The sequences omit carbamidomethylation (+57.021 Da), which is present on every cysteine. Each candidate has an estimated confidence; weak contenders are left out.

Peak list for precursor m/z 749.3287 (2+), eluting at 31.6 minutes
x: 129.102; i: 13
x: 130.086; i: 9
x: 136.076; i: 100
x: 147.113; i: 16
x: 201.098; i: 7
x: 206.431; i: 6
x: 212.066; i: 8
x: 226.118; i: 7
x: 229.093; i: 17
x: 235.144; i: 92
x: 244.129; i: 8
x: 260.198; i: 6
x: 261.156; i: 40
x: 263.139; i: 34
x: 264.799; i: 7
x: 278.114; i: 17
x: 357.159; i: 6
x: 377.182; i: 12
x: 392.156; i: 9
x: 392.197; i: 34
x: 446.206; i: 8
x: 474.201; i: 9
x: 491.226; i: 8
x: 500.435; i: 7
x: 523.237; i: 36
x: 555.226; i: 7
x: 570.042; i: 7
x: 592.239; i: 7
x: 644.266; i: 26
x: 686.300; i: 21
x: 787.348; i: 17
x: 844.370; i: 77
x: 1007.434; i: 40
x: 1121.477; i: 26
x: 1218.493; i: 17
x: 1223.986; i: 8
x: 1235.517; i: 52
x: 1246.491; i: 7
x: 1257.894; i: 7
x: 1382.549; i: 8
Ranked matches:
  VYNNYGTYMMNK (high, 99%)
Molecular formula: C66H96N16O20S2
Share of listed intensity explained: 84%
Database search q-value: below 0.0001
Measured neutral mass: 1496.643 Da
Order taken from the database: V1-Y2
Ion assignments: [(147.11, "y1+"), (261.16, "y2+"), (392.20, "y3+"), (523.24, "y4+"), (686.30, "y5+"), (787.35, "y6+"), (844.37, "y7+"), (1007.43, "y8+"), (1121.48, "y9+"), (1235.52, "y10+"), (263.14, "b2+"), (377.18, "b3+"), (491.23, "b4+"), (129.10, "y1-H2O+"), (130.09, "y1-NH3+"), (244.13, "y2-NH3+"), (1218.49, "y10-NH3+"), (474.20, "b4-NH3+"), (235.14, "a2+"), (201.10, "int(NN-CO)"), (229.09, "int(NN)"), (278.11, "int(YN)"), (392.16, "int(YNN)"), (136.08, "imm Y")]

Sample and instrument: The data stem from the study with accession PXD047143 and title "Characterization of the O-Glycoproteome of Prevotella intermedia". Biological source: Prevotella intermedia ATCC 25611 = DSM 20706. Conditions of this sample: strain: ATCC 25611. Proteolytic enzyme: trypsin. Instrument | Orbitrap Fusion Lumos.